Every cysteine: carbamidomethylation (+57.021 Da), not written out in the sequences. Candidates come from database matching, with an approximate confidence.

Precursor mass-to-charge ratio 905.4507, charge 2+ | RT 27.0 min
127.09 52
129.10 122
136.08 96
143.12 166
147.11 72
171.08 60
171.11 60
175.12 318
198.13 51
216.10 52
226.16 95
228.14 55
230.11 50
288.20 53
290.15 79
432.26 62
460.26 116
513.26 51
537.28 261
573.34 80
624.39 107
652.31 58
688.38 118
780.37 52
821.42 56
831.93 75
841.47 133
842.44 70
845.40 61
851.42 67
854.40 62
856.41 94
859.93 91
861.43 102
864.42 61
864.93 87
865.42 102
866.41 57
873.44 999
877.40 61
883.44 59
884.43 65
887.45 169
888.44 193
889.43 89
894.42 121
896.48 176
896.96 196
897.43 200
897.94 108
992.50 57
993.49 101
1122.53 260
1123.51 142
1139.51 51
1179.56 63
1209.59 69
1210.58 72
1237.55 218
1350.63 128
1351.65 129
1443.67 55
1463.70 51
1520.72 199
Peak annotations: 175.12 is y1, 226.16 is b2-CH4SO, 290.15 is b2, 460.26 is b4, 537.28 is y4, 573.34 is b5, 652.31 is y5, 688.38 is b6, 780.37 is y6, 831.93 is y14^2+, 877.40 is y7-NH3, 894.42 is y7, 993.49 is y8, 1122.53 is y9, 1237.55 is y10, 1350.63 is y11, 1463.70 is y12, 1520.72 is y13
Sequences that fit:
  M[+15.9949]K[+14.0157]GLIDEVNQDFTNR (prob. 90%)
Chemical formula: C76H124N22O27S | Theoretical neutral mass: 1808.8727 Da | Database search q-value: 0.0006 | From protein: Fibrinogen alpha chain (FGA, P02671) | Species: Homo sapiens | Neutral mass: 1808.887 Da

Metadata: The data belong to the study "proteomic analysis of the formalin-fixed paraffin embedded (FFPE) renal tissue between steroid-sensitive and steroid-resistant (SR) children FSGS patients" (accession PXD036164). The sample analysed here came from Homo sapiens. Proteins were subjected to digestion with trypsin. Run on Q Exactive HF, fragmented with HCD.